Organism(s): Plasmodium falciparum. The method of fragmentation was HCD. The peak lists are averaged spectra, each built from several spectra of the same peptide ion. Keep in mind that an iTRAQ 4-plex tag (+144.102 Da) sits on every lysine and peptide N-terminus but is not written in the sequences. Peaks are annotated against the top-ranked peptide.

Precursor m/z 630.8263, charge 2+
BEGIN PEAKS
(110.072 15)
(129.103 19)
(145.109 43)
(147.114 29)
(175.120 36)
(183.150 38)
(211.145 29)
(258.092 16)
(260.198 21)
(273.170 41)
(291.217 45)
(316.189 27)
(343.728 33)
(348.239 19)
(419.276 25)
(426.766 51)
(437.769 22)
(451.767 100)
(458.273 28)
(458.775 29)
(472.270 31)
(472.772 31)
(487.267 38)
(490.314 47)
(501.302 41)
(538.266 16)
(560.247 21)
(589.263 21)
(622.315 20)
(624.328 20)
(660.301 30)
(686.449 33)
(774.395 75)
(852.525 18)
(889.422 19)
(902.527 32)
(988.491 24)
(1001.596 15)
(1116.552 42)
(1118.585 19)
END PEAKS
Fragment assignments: {"y1 +R": 175.12, "y4 +FSE": 538.27, "y6 +HV": 774.40, "y7 +D": 889.42, "y8 +V": 988.49, "b1 +Q": 273.17, "b3 +VD": 487.27, "b4 +H": 624.33, "parent-NH3²⁺": 622.32, "imm. H": 110.07, "whole tag": 145.11}
Likeliest peptide: QVDHVFSER
ID confidence: very strong, 99%
Could also be: nothing close
Monoisotopic mass: 1259.6380 Da
Bonds covered: 6 of 8
Order taken from the database: F6-E8